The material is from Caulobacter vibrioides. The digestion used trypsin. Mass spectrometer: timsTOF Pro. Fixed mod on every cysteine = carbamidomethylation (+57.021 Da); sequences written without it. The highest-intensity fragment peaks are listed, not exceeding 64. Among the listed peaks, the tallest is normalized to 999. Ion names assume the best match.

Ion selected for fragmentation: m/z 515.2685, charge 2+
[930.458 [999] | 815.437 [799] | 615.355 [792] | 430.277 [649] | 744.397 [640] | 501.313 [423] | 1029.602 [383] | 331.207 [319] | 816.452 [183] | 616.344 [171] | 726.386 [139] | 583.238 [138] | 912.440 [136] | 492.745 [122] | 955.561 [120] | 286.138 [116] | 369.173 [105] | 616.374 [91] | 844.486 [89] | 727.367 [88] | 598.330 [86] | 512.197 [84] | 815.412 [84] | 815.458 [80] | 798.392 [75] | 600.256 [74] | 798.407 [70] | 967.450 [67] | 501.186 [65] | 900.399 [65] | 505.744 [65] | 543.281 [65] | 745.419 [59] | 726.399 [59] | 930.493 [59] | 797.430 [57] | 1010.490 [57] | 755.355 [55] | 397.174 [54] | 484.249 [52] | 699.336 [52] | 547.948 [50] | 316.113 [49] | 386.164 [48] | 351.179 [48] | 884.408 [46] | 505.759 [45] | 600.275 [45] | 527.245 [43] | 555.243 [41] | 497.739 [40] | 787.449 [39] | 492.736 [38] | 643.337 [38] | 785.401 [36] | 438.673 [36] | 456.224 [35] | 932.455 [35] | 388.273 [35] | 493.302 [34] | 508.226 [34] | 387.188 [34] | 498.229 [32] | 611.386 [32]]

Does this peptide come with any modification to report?
Nope.

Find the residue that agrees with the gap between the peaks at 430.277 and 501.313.
The peaks are 71.036 apart, matching alanine (A) with residue mass 71.037.

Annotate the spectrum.
331.207	y3
430.277	y4
501.313	y5
615.355	y6
744.397	y7
815.437	y8
930.458	y9
286.138	b3
600.256	b6
699.336	b7
798.392	b8
598.330	y6-NH3
726.386	y7-H2O
727.367	y7-NH3
797.430	y8-H2O
798.407	y8-NH3
912.440	y9-H2O
397.174	b4-H2O
512.197	b5-NH3
583.238	b6-NH3
316.113	internal DAE
386.164	internal AENA

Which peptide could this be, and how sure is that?
#1 VDAENAVVGR (0.99)